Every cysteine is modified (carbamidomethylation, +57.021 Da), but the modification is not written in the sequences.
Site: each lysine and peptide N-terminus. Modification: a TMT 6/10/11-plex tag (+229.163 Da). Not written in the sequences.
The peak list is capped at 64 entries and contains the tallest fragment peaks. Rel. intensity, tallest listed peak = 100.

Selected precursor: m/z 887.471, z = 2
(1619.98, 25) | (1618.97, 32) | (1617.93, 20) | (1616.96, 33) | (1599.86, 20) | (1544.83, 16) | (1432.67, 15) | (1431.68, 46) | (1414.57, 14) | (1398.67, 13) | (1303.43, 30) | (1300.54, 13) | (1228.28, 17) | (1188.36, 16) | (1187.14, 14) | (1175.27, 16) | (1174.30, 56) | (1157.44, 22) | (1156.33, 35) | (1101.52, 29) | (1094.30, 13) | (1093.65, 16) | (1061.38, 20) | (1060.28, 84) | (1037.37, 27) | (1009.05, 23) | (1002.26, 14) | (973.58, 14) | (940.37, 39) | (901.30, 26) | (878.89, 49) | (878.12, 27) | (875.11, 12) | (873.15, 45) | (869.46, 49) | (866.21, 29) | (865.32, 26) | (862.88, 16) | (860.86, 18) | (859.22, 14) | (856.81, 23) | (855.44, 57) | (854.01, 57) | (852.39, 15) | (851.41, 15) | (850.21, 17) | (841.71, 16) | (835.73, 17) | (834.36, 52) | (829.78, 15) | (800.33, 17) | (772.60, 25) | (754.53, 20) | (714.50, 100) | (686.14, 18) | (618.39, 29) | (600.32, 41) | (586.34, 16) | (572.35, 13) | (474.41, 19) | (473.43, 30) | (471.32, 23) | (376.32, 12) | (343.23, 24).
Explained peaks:
834.36	y(7)
1060.28	y(9)
1174.30	y(10)
1303.43	y(11)
1431.68	y(12)
343.23	b(1)
471.32	b(2)
600.32	b(3)
714.50	b(4)
940.37	b(6)
1300.54	b(9)
1599.86	b(12)
1414.57	y(12)-NH3
572.35	a(3)
1061.38	y(9) 13C
1175.27	y(10) 13C
1432.67	y(12) 13C
Match: LQENPESCLSIVR [0.99]
Mods: only the fixed ones
Elemental formula: C72[13C]4H129N20[15N]O25S
Intensity explained: 35%
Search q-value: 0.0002
Protein: Transcription termination factor 1 (TTF1, Q15361)
Residues: 701-713
Species: Homo sapiens
Residues whose order the peaks leave open: P5-E6, S7-L9, S10-V12

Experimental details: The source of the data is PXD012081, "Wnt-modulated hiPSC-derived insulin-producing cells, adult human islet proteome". The specimen is from Homo sapiens. Experimental condition: run type: fraction series; material: hiPSC-derived pancreatic endocrine cells and adult pancreatic islets (mixed in TMT pool); extract: basic pH reversed-phase peptide fraction. Digestion: trypsin. MS instrument: Orbitrap Fusion | fragmentation: CID. MS2 resolution: low (0.5 m/z tolerance).